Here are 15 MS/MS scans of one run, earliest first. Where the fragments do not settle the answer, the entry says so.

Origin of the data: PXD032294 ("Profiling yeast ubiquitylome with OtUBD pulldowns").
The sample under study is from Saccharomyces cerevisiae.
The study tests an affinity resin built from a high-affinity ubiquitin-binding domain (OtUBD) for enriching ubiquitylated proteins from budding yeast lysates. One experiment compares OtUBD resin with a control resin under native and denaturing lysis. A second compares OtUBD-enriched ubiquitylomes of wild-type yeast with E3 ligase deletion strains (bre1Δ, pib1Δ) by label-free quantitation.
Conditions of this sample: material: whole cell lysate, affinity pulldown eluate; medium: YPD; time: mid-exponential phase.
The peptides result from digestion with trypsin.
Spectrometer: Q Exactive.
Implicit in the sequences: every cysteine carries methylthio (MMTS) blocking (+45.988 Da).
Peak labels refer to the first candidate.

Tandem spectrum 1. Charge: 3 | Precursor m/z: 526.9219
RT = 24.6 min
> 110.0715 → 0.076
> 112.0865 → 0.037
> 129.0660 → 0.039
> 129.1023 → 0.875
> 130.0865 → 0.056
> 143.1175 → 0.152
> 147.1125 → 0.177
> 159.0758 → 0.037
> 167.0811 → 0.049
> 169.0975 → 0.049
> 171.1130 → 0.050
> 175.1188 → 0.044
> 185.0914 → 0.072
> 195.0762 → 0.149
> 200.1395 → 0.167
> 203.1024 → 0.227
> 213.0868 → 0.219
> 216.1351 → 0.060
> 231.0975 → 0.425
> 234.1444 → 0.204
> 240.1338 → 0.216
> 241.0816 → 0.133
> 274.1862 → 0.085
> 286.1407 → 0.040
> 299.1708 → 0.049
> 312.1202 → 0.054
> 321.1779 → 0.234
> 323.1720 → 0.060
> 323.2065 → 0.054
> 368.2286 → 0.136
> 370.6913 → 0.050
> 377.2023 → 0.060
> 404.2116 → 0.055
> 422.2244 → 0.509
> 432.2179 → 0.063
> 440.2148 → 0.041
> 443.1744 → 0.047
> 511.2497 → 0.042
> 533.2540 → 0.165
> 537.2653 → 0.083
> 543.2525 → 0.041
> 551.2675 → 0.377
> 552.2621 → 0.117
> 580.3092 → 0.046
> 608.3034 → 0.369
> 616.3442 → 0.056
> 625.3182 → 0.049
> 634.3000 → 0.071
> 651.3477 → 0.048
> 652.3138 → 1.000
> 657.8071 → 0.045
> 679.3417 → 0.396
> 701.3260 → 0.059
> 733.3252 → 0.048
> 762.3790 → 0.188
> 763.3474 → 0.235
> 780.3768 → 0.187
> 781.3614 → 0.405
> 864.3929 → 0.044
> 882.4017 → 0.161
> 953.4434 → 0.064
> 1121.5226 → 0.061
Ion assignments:
- y1, 147.1125
- y2, 234.1444
- y3, 321.1779
- y4, 422.2244
- y5, 551.2675
- y6, 652.3138
- y7, 781.3614
- y8, 882.4017
- y9, 953.4434
- y11, 1121.5226
- y12²⁺, 625.3182
- y1-H2O, 129.1023
- y1-NH3, 130.0865
- y2-H2O, 216.1351
- y4-H2O, 404.2116
- y4-NH3²⁺, 203.1024
- y5-H2O, 533.2540
- y6-H2O, 634.3000
- y7-H2O, 763.3474
- y8-H2O, 864.3929
- y11-H2O²⁺, 552.2621
- b2-H2O, 241.0816
- b3-H2O, 312.1202
- b4-H2O, 440.2148
- b5-H2O, 537.2653
- b6-H2O, 608.3034
- b7-H2O, 679.3417
- a2, 231.0975
- internal-PA, 169.0975
- internal-AK, 200.1395
- internal-PAA, 240.1338
- internal-AKPA, 368.2286
Match: EEAKPAATETETSSK (very high)

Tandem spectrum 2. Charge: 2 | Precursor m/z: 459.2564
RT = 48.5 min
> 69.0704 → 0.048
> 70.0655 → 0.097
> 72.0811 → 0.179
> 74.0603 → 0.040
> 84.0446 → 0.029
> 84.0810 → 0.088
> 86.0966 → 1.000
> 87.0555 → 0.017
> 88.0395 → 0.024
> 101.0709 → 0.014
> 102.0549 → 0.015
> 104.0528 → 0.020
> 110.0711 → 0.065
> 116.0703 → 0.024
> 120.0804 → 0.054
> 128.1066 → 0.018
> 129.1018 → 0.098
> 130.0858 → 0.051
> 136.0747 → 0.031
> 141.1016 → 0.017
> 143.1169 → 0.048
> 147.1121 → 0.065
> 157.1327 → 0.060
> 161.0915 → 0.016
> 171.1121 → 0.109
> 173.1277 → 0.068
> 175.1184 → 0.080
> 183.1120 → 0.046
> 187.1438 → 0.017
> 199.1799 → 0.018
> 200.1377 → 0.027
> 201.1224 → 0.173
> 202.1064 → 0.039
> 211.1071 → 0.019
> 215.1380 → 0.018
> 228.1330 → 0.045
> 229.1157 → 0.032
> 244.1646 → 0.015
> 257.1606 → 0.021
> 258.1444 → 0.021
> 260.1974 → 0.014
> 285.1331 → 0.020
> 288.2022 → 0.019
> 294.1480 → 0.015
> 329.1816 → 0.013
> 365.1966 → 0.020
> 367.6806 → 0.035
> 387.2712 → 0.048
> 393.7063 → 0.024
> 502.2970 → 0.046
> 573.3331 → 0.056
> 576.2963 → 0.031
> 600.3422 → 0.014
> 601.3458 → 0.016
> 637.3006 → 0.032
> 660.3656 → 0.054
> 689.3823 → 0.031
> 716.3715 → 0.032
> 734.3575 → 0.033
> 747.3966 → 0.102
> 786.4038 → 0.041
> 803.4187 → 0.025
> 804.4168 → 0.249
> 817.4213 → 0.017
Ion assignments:
- y1, 175.1184
- y2, 288.2022
- y3, 387.2712
- y4, 502.2970
- y5, 573.3331
- y6, 660.3656
- y7, 747.3966
- y8, 804.4168
- b2, 171.1121
- b3, 258.1444
- y7-H2O²⁺, 365.1966
- y8-H2O, 786.4038
- y8-H2O²⁺, 393.7063
- a2, 143.1169
- Imm-V, 72.0811
- Imm-L/I, 86.0966
- Imm-D, 88.0395
Match: IGSSADVIR (very high)

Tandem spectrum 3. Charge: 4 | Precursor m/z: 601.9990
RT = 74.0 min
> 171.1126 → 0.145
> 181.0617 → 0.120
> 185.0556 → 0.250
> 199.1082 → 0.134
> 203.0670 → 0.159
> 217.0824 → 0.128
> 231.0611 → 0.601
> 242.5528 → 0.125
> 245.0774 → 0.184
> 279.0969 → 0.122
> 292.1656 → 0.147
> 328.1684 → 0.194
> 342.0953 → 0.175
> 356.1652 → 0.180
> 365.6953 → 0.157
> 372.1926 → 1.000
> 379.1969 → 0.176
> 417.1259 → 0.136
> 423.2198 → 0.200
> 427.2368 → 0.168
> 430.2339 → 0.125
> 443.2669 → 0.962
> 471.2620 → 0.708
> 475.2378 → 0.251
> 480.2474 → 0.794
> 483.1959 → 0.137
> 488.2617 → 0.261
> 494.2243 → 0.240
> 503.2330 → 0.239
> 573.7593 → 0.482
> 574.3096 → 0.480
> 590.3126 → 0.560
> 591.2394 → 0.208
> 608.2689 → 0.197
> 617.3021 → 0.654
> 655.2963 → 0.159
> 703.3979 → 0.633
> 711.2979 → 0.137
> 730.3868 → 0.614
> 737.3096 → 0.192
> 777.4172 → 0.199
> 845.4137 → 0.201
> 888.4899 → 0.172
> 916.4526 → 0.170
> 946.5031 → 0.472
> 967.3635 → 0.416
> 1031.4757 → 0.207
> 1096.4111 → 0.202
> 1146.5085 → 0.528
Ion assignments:
- y3, 423.2198
- y4, 480.2474
- y5, 617.3021
- y6, 730.3868
- y6²⁺, 365.6953
- y7, 845.4137
- y8, 916.4526
- y9, 1031.4757
- y10, 1146.5085
- y10²⁺, 573.7593
- y11²⁺, 655.2963
- b2, 292.1656
- b3, 379.1969
- b4, 494.2243
- b5, 608.2689
- b6, 737.3096
- b8, 967.3635
- b9, 1096.4111
- y12-NH3²⁺, 711.2979
- b5-NH3, 591.2394
- internal-SD-H2O, 185.0556
- internal-SD, 203.0670
- internal-ED-CO, 217.0824
- internal-DD, 231.0611
- internal-ED, 245.0774
- internal-YD, 279.0969
- internal-DDAD, 417.1259
Match: KYSDNEDDEYDDADLHGFEK (very high)

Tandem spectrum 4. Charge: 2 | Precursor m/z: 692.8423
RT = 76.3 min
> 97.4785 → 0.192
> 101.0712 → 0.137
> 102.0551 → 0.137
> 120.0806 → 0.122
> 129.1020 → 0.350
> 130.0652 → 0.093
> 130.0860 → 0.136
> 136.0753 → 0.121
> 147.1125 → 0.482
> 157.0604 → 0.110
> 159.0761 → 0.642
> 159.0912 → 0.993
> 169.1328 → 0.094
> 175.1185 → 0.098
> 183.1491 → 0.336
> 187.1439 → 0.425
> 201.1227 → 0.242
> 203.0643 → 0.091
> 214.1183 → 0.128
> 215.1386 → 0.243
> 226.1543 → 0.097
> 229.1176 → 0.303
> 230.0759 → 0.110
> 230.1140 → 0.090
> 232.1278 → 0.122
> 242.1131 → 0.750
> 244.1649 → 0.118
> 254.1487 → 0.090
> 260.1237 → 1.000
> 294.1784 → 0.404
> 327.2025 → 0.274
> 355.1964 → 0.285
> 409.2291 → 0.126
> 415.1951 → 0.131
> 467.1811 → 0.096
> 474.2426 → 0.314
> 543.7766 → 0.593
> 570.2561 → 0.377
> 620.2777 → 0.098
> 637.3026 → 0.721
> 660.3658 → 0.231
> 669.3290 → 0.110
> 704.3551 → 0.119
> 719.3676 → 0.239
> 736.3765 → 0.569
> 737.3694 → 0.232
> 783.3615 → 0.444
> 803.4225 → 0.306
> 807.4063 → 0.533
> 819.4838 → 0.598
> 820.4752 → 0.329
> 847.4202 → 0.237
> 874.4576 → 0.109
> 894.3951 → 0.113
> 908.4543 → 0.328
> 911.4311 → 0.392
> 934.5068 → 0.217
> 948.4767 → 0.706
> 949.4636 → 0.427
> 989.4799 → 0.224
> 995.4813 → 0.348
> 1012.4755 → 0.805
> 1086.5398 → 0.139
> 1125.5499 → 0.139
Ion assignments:
- y1, 147.1125
- y2, 294.1784
- y4, 570.2561
- y5, 669.3290
- y6, 783.3615
- y7, 911.4311
- y8, 1012.4755
- y9, 1125.5499
- b2, 159.0761
- b3, 260.1237
- y1-H2O, 129.1020
- y1-NH3, 130.0860
- y6-CH4SO, 719.3676
- y7-NH3, 894.3951
- y8-CH4SO, 948.4767
- b3-H2O, 242.1131
- b4-H2O, 355.1964
- a3, 232.1278
- Imm-Q, 101.0712
- Imm-E, 102.0551
- Imm-F, 120.0806
Match: TGTLTQNVM(+15.99)EFK (very high)

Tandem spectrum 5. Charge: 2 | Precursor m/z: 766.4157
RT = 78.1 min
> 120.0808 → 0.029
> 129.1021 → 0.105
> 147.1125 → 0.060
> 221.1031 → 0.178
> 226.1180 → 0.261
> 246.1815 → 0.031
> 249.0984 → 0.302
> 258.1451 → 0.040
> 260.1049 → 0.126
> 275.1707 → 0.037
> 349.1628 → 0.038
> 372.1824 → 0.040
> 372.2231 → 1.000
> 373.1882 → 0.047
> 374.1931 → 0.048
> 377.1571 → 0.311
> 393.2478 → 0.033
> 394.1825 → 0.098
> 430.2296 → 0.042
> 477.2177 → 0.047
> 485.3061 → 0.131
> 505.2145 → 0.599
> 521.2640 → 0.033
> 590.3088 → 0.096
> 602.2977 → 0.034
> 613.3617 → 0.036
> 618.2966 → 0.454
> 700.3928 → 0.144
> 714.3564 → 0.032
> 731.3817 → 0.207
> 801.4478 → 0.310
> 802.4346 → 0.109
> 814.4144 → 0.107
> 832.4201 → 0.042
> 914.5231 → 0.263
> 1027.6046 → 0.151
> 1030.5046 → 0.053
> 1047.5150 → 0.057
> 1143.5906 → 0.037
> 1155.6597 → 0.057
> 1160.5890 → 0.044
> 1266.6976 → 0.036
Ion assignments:
- y1, 147.1125
- y2, 275.1707
- y3, 372.2231
- y4, 485.3061
- y5, 613.3617
- y6, 700.3928
- y7, 801.4478
- y8, 914.5231
- y9, 1027.6046
- y10, 1155.6597
- b2, 249.0984
- b3, 377.1571
- b4, 505.2145
- b5, 618.2966
- b6, 731.3817
- b7, 832.4201
- b9, 1047.5150
- b10, 1160.5890
- y1-H2O, 129.1021
- y2-NH3, 258.1451
- y11-NH3, 1266.6976
- b6-NH3, 714.3564
- b7-H2O, 814.4144
- b9-NH3, 1030.5046
- b10-NH3, 1143.5906
- a2, 221.1031
- a3, 349.1628
- a4, 477.2177
- internal-PQ, 226.1180
- internal-HQQ, 394.1825
- internal-LTSQ, 430.2296
Match: (-17.03)-QHQQLLTSQLPQK (very high)

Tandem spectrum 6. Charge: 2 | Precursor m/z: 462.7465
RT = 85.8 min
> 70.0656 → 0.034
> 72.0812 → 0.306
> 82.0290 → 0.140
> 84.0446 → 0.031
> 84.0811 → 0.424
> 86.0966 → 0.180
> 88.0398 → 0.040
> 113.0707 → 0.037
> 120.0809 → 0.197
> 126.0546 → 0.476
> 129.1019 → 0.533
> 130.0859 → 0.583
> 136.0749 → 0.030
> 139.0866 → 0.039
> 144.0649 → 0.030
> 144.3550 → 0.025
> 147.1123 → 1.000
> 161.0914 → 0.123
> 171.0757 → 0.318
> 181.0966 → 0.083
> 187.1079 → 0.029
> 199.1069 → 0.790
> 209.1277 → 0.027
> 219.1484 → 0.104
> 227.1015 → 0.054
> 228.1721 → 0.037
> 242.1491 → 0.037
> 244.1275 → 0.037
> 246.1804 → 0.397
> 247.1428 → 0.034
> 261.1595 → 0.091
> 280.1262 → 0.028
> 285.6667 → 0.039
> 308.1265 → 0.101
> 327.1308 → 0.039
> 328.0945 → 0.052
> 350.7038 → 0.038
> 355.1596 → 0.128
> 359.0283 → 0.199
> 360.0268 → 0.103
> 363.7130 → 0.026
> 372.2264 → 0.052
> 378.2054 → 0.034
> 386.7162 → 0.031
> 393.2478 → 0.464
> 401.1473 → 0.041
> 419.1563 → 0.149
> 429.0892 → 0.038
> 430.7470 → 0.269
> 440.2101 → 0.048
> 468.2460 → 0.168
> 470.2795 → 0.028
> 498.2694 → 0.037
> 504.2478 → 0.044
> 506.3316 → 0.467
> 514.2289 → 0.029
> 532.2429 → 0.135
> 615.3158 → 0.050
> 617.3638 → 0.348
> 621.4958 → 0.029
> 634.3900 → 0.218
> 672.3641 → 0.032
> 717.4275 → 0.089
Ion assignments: -
Match: no reliable match

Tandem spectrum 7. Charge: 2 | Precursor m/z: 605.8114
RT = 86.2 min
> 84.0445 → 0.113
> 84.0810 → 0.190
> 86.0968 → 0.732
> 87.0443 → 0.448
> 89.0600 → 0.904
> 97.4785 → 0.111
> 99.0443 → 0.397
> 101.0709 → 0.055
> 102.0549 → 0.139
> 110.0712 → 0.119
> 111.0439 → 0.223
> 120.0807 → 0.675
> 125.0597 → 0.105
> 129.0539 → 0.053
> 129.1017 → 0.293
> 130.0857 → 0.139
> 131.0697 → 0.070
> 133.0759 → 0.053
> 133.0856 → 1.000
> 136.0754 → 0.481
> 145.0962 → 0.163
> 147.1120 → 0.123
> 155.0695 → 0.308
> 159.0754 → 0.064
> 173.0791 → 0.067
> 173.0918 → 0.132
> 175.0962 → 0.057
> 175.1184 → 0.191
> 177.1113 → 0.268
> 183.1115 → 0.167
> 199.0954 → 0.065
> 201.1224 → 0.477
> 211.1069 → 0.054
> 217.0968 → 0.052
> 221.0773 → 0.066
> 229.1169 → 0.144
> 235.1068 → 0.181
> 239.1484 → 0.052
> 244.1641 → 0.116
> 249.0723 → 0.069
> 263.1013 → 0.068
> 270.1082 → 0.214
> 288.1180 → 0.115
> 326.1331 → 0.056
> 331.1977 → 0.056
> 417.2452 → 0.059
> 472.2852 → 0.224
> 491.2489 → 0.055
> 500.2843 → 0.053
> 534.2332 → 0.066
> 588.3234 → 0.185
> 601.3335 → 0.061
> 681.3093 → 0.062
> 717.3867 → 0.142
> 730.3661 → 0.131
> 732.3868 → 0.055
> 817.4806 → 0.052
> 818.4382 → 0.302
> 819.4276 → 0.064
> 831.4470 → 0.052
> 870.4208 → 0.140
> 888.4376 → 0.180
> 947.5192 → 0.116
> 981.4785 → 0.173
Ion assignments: -
Match: no confident match

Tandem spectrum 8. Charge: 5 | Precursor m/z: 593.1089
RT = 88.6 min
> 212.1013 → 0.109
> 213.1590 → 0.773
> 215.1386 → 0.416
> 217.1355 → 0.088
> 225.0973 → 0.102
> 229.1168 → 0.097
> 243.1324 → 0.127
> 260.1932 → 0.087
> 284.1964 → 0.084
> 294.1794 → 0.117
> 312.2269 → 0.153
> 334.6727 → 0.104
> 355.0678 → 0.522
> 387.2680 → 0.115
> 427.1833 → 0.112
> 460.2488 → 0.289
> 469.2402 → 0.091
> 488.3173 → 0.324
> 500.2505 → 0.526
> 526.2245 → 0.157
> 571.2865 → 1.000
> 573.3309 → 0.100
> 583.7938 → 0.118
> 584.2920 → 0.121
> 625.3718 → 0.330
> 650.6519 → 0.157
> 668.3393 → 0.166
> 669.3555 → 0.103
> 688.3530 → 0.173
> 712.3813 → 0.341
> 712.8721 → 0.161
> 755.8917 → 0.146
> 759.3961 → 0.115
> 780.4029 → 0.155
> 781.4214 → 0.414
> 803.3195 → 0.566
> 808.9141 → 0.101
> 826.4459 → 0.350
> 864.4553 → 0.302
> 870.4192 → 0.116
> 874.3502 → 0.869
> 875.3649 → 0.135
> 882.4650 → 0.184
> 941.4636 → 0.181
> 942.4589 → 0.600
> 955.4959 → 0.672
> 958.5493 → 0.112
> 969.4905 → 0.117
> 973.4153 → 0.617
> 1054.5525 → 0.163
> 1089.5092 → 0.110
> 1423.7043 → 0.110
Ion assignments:
- y3, 387.2680
- y4, 488.3173
- y5, 625.3718
- y7, 826.4459
- y8, 955.4959
- y9, 1054.5525
- y13, 1423.7043
- y13²⁺, 712.3813
- y14²⁺, 755.8917
- y21³⁺, 759.3961
- y8-H2O²⁺, 469.2402
- b4-H2O, 500.2505
- b5-H2O, 571.2865
- b6-H2O, 668.3393
- b6-H2O²⁺, 334.6727
- b7-H2O, 781.4214
- b8-H2O, 882.4650
Match: EYKPAPLTLAETHSPNASVENSHTIVR (high)

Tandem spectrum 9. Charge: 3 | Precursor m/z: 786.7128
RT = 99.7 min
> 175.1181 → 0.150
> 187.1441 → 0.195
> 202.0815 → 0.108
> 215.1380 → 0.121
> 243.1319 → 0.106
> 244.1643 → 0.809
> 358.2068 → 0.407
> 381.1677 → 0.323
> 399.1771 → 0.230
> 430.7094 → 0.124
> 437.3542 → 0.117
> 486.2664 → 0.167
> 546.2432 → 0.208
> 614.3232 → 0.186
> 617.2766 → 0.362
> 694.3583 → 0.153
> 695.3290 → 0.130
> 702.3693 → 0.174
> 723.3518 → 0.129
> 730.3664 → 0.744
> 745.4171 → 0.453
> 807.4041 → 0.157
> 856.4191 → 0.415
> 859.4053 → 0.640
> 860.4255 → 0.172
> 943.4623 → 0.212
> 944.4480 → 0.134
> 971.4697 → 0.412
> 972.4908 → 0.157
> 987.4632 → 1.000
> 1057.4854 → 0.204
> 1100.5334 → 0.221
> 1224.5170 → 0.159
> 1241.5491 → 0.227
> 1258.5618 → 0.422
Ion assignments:
- y2, 244.1643
- y3, 358.2068
- y4, 486.2664
- y5, 614.3232
- y7, 856.4191
- y8, 943.4623
- y9, 1057.4854
- y11, 1258.5618
- b3, 399.1771
- b4, 546.2432
- b5, 617.2766
- b6, 730.3664
- b7, 859.4053
- b8, 987.4632
- b9, 1100.5334
- y11-NH3, 1241.5491
- y17-H2O²⁺, 971.4697
- b3-H2O, 381.1677
- a6, 702.3693
- internal-SN, 202.0815
- internal-IE-CO, 215.1380
- internal-IE, 243.1319
Match: NFHFAIEQISNNSNQQQNPK (very high)

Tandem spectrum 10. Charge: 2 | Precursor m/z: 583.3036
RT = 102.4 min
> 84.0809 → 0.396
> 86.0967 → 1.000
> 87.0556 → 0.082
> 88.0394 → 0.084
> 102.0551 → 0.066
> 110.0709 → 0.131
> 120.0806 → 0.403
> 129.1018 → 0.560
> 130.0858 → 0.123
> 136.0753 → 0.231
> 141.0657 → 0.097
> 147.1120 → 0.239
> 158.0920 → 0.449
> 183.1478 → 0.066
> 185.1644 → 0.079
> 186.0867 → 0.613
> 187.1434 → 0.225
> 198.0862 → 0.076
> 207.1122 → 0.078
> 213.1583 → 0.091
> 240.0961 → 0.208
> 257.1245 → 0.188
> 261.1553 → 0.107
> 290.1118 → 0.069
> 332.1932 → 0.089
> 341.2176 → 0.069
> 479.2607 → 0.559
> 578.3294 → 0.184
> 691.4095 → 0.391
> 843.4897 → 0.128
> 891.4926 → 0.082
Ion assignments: -
Match: not identified

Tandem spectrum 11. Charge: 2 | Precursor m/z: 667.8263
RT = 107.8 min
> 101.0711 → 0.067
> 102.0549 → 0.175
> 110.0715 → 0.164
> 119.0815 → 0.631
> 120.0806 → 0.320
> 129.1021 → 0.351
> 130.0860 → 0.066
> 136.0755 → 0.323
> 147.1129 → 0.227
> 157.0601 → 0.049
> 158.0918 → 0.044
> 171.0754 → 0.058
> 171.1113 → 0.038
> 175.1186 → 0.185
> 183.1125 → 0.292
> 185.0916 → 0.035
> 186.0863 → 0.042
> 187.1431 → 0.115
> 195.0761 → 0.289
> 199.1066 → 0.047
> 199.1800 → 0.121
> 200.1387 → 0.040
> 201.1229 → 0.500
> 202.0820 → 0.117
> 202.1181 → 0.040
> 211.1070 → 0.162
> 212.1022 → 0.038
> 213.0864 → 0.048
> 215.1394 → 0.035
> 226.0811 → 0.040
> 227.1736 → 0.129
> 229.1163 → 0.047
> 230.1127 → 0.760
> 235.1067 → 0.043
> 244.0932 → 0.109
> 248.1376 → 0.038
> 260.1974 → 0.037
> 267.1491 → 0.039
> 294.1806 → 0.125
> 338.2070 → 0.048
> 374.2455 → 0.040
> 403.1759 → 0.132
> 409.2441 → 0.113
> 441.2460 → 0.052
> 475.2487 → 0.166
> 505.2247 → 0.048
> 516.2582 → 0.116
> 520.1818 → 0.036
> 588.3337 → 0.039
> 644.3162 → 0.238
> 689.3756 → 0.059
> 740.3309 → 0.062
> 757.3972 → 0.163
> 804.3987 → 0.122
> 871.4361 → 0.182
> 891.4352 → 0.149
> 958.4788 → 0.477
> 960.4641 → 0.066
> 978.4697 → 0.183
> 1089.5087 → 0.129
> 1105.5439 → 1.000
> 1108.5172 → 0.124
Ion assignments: -
Match: no confident match

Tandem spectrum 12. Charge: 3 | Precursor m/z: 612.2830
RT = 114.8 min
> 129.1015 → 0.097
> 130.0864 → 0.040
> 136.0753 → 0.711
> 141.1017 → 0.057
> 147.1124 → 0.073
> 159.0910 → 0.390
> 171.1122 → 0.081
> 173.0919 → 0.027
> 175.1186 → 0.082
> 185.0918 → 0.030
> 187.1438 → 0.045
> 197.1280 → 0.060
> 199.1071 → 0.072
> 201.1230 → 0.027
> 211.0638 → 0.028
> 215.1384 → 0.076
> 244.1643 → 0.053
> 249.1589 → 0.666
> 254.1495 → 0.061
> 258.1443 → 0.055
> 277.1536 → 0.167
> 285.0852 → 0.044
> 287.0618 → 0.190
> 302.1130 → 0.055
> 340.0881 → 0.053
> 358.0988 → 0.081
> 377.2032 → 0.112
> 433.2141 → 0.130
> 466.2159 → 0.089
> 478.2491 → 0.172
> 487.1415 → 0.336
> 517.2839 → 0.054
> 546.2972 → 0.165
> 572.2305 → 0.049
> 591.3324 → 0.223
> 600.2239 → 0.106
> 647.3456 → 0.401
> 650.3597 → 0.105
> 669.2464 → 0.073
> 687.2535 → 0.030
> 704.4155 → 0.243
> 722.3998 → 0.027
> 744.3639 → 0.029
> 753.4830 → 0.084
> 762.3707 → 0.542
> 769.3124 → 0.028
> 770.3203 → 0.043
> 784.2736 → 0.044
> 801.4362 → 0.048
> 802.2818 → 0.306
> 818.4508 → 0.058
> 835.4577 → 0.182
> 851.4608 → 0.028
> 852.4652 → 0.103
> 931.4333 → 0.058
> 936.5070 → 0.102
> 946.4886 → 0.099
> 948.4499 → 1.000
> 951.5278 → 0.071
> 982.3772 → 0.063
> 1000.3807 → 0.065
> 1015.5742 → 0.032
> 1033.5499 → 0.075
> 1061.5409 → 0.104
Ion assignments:
- y1, 147.1124
- y3, 377.2032
- y4, 478.2491
- y5, 591.3324
- y6, 704.4155
- y7, 835.4577
- y8, 936.5070
- y9, 1033.5499
- y9²⁺, 517.2839
- b2, 287.0618
- b3, 358.0988
- b4, 487.1415
- b5, 600.2239
- b6, 687.2535
- b7, 802.2818
- b9, 1000.3807
- y1-H2O, 129.1015
- y1-NH3, 130.0864
- y2-H2O, 258.1443
- b3-H2O, 340.0881
- b6-H2O, 669.2464
- b7-H2O, 784.2736
- b9-H2O, 982.3772
- a5, 572.2305
Match: HCAEISDPTMLLTTEK (very high)
Probable second peptide in the scan: YLWDTLNSGR, charge 2, m/z 612.80; its peaks: y1 175.1186, b2 277.1536, y4 433.2141, y5 546.2972, y6 647.3456, y7 762.3707, y8 948.4499

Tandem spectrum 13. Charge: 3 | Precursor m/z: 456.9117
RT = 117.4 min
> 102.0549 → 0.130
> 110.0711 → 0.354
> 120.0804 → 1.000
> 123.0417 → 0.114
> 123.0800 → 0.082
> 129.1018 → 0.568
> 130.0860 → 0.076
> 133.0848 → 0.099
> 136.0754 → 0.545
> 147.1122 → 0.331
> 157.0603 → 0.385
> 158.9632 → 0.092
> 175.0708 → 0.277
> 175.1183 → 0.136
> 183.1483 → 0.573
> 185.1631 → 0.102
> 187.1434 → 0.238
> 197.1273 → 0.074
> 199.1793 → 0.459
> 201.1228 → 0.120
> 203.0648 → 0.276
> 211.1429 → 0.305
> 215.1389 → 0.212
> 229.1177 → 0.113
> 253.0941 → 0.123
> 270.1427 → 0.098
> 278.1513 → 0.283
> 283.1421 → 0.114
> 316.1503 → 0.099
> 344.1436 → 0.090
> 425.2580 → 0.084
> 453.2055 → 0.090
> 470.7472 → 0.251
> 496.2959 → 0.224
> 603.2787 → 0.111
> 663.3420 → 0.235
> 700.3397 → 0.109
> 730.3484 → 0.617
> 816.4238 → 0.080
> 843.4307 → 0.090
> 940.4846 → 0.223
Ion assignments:
- y1, 147.1122
- y2, 278.1513
- y6, 730.3484
- y7, 843.4307
- y8, 940.4846
- y8²⁺, 470.7472
- b2, 203.0648
- b3, 316.1503
- y1-H2O, 129.1018
- y1-NH3, 130.0860
- a2, 175.0708
- internal-SLHD, 453.2055
- internal-PISLHD, 663.3420
- Imm-H, 110.0711
Match: SDLLPISLHDMK (very high)

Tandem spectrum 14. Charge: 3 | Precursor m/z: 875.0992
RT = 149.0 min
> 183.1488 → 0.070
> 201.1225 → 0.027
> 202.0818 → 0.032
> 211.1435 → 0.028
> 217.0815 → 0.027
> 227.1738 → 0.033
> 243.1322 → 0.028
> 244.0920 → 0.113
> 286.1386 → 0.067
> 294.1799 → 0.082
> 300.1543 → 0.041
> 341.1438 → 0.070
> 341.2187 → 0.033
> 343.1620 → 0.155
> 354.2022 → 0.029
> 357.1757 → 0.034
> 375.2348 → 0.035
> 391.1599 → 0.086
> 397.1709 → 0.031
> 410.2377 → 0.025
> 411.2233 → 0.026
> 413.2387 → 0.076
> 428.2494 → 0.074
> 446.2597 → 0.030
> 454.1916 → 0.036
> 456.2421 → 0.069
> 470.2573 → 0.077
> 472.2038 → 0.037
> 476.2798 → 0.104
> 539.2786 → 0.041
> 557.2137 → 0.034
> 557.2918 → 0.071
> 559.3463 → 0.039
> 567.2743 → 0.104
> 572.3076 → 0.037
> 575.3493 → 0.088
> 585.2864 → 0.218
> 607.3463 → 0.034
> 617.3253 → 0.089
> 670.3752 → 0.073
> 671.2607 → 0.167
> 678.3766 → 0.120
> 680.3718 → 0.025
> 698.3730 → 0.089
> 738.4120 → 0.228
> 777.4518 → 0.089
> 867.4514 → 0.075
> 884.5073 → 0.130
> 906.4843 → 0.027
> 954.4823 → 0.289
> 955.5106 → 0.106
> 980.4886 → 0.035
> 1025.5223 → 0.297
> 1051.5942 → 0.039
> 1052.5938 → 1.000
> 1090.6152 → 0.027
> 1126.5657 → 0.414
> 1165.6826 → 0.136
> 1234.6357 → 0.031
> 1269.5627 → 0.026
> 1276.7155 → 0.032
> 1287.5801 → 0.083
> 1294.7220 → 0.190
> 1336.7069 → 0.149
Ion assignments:
- y3, 375.2348
- y4, 476.2798
- y5, 575.3493
- y6, 738.4120
- y7, 867.4514
- y8, 954.4823
- y9, 1025.5223
- y10, 1126.5657
- y12, 1336.7069
- b2, 227.1738
- b3, 341.2187
- b4, 470.2573
- b5, 617.3253
- b11, 1287.5801
- b11-H2O, 1269.5627
- internal-PQD, 341.1438
- internal-LNE, 357.1757
- internal-NEF, 391.1599
- internal-PQDSE, 557.2137
- internal-PQDSEN, 671.2607
Match: LLNEFPQDSENPLTASEYVTSIR (very high)

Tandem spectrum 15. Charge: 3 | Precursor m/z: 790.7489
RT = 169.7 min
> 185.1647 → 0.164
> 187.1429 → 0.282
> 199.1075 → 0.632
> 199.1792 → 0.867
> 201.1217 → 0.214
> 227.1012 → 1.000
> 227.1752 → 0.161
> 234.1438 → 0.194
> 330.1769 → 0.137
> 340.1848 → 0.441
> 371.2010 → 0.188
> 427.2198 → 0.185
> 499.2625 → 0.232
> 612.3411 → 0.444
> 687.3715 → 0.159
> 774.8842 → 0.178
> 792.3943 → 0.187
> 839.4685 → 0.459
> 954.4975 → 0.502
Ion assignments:
- y2, 234.1438
- y3, 371.2010
- y4, 499.2625
- y5, 612.3411
- y7, 839.4685
- y8, 954.4975
- b2, 227.1752
- a2, 199.1792
- internal-PE-CO, 199.1075
- internal-LS, 201.1217
- internal-PE, 227.1012
- internal-IPE, 340.1848
- internal-PELS, 427.2198
- internal-PELSFL, 687.3715
Match: LIPELSFLENM(+15.99)LDNLIQHSK (high)